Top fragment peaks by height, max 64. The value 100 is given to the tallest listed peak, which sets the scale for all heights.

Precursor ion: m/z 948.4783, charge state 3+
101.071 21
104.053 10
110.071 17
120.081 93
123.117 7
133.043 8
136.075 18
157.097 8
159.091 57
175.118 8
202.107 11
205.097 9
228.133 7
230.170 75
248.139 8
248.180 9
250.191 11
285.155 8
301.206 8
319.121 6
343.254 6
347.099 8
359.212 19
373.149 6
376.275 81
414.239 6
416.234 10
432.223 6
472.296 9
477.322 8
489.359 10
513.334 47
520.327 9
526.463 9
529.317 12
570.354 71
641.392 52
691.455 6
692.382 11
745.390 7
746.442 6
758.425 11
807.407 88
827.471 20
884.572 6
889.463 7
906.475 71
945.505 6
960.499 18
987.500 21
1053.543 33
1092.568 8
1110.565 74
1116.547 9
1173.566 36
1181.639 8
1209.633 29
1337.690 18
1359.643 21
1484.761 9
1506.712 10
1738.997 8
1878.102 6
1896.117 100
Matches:
#1 (+229.16)-ELGYDVFGVQFWGEC(+57.02)WAGHK(+229.16), probability 0.90
Modified residues: a TMT 6/10/11-plex tag on the N-terminus, carbamidomethylation on C15 and a TMT 6/10/11-plex tag on K20
Chemical formula: C128[13C]8H189N29[15N]2O34S
Monoisotopic mass: 2842.3943 Da
Error: +6.6 ppm
Matched intensity: 77%
Cleavages seen: 19 of 19
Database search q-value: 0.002
Organism: Nematostella vectensis
Neutral mass: 2842.413 Da
Order not fixed by the main ion series: none
Fragment ions: [(101.071, "immonium Q"), (110.071, "immonium H"), (120.081, "immonium F"), (133.043, "immonium C(cam)"), (136.075, "immonium Y"), (157.097, "internal GV"), (159.091, "immonium W"), (205.097, "internal FG"), (228.133, "internal VQ"), (230.170, "cleaved tag"), (285.155, "internal GVQ"), (347.099, "internal GEC(+57.02)"), (359.212, "b1"), (373.149, "internal WGE"), (376.275, "y1"), (414.239, "y5++"), (432.223, "internal FGVQ"), (472.296, "b2"), (513.334, "y2"), (529.317, "b3"), (570.354, "y3"), (641.392, "y4"), (692.382, "b4"), (807.407, "b5"), (827.471, "y5"), (906.475, "b6"), (987.500, "y6"), (1053.543, "b7"), (1110.565, "b8"), (1116.547, "y7"), (1173.566, "y8"), (1181.639, "a9"), (1209.633, "b9"), (1337.690, "b10"), (1359.643, "y9"), (1484.761, "b11"), (1506.712, "y10")]

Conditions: Source organism: Nematostella vectensis. Sample conditions: material: decellularized mesoglea (extracellular matrix). Peptides were produced with trypsin as the protease. Recorded on Q Exactive.